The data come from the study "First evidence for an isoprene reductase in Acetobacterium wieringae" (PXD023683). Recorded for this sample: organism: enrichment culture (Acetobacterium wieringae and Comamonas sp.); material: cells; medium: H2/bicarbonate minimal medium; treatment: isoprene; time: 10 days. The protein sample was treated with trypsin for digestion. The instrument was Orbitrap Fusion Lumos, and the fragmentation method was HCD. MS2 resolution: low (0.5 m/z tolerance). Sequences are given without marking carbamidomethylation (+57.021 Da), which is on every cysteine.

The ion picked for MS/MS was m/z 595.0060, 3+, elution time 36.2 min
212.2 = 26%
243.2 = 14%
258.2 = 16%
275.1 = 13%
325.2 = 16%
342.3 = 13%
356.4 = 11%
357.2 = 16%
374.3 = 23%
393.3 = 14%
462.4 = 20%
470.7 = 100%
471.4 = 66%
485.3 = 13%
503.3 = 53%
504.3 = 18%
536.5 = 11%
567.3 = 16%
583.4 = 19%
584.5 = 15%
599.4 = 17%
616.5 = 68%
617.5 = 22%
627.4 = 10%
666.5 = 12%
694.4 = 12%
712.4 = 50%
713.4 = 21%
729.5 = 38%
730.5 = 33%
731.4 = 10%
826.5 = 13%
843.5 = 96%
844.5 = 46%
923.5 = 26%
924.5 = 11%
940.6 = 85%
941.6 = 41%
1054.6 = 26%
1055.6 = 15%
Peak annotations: 258.2 y2-NH3, 275.1 y2, 357.2 y3-NH3 or b6^2, 374.3 y3, 470.7 y8^2 or b8^2, 485.3 y4-H2O, 503.3 y4, 504.3 y4 iso1, 536.5 y9^2, 583.4 b5, 599.4 y5-NH3, 616.5 y5, 617.5 y5 iso1, 694.4 b6-H2O, 712.4 b6, 713.4 b6 iso1, 729.5 y6, 843.5 y7 or b7, 923.5 y8-NH3 or b8-NH3, 940.6 y8 or b8, 1054.6 b9, 1055.6 b9 iso1
Possible sequences:
1. IKEVIEMPNLIEVQK: 99%
PTMs: none
Calculated mass: 1781.9961 Da
Precursor error: +0.0 ppm
Matched intensity: 66%